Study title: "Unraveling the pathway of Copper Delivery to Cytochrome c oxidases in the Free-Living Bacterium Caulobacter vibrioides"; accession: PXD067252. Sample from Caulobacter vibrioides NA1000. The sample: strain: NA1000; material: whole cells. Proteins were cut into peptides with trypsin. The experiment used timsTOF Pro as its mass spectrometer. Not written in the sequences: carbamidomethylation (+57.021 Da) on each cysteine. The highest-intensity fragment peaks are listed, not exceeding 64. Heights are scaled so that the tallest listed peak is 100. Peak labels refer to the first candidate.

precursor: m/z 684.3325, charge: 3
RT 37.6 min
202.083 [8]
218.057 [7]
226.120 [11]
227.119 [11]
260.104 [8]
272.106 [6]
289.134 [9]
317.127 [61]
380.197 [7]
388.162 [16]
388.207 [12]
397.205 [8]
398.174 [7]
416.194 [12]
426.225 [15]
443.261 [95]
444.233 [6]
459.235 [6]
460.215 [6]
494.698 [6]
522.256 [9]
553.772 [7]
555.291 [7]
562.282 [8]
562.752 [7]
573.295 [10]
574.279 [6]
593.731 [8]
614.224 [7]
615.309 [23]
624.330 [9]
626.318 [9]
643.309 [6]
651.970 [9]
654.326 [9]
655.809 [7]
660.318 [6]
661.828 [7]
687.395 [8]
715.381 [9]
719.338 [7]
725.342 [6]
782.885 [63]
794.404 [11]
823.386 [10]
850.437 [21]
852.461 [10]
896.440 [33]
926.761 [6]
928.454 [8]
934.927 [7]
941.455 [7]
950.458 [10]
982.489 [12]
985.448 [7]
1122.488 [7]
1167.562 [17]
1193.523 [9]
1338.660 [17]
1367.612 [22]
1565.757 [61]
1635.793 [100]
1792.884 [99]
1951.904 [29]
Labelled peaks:
mz,ion
443.261,y_4
615.309,y_6 +GD
426.225,y_8^2 +HV
982.489,y_9 +M
1338.660,y_12 +GLW
782.885,y_14^2 +PE
1635.793,y_15 +A
896.440,y_17^2 +GV
1951.904,y_18 +C
260.104,b_2 +VC
317.127,b_3 +G
416.194,b_4 +V
725.342,y_13-H2O^2
660.318,b_12-H2O^2
289.134,a_3
218.057,internal CG
226.120,internal PQ
388.162,internal CGVA
397.205,internal VAPE
Proposed sequence: VCGVAPEGLWMHVGDPQAK (0.99)
Formula: C90H139N25O26S2
Calculated monoisotopic mass: 2049.9765 Da
Error: -0.4 ppm
Backbone bonds with an ion: 10 of 18
Source protein: N-acetylmuramate alpha-1-phosphate uridylyltransferase (murU, Q9A2M1)
Taxon: Caulobacter vibrioides
Neutral mass: 2049.976 Da
Residues whose order the peaks leave open: P6-E7, G8-W10, H12-V13, G14-D15, P16-K19